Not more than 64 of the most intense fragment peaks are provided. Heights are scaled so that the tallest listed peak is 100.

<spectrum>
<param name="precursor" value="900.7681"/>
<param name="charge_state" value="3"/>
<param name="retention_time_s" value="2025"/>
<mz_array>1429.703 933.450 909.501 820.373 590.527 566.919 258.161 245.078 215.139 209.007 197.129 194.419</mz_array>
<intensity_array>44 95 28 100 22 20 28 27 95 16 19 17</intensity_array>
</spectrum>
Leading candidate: ELDEYEELHLPNATLISVDDQEK
Estimated confidence: about even
Not ruled out: n/a
Measured neutral mass: 2699.282 Da
Ion assignments:
a2	215.139
int(DE)	245.078
y7	820.373
y8	933.450
y13	1429.703

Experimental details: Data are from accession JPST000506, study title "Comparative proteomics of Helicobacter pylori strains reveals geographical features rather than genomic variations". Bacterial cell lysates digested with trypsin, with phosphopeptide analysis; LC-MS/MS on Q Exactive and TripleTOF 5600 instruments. Conditions of this sample: organism: Helicobacter pylori. The proteins were cleaved with trypsin.